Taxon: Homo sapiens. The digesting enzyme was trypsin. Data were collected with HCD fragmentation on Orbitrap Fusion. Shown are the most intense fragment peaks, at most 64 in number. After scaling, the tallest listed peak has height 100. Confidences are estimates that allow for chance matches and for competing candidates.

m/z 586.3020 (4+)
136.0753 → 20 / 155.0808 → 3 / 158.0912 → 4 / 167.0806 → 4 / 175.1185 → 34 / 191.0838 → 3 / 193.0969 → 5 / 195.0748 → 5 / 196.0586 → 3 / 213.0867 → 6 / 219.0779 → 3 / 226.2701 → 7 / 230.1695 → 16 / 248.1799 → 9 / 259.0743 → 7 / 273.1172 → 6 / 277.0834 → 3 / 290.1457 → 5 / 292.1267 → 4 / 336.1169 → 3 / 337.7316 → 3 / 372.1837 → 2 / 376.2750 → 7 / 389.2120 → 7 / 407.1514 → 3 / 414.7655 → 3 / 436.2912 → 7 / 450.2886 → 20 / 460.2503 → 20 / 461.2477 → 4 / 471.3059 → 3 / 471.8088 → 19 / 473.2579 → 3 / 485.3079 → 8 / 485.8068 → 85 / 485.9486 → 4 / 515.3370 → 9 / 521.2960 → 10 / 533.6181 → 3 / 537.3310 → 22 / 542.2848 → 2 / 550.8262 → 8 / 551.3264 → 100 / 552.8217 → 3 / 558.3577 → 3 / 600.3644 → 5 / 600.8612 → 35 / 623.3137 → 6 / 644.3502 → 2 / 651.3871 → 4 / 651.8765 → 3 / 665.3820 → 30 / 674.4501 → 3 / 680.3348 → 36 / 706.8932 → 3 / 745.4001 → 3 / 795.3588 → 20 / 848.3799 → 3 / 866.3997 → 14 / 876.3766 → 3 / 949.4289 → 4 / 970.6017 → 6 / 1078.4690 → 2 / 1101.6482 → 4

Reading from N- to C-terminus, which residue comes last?
Arginine, i.e. R.

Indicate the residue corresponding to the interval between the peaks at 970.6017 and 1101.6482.
Observed 131.0465, residue mass 131.0405, matched to methionine (M).

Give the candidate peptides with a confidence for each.
[TMT6plex]-SK[TMT6plex]PGAAMVEM[Oxidation]ADGYAVDR
Conf.: confident

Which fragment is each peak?
y1 +R 175.12 | y2 +D 290.15 | y3 +V 389.21 | y4 +A 460.25 | y5 +Y 623.31 | y6 +G 680.33 | y7 +D 795.36 | y8 +A 866.40 | b2 2+ +[TMT6plex]-SK[TMT6plex] 337.73 | b4 2+ +PG 414.77 | b5 2+ +A 450.29 | b6 +A 970.60 | b6 2+ 485.81 | b7 +M 1101.65 | b7 2+ 551.33 | b8 2+ +V 600.86 | b9 2+ +E 665.38 | y1-NH3 158.09 | y2-NH3 273.12 | y3-NH3 372.18 | y8-H2O 848.38 | y9-CH4SO 949.43 | internal PG 155.08 | internal M[Oxidation]A-CO 191.08 | internal M[Oxidation]A 219.08 | internal EM[Oxidation]-H2O 259.07 | internal EM[Oxidation] 277.08 | internal GYA 292.13 | internal DGY 336.12 | immonium Y 136.08 | whole tag 230.17

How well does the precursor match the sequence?
Theoretical m/z = 586.3026, thus error = -1.0 ppm.

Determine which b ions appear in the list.
b2, b4, b5, b6, b7, b8 and b9.

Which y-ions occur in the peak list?
y1, y2, y3, y4, y5, y6, y7 and y8.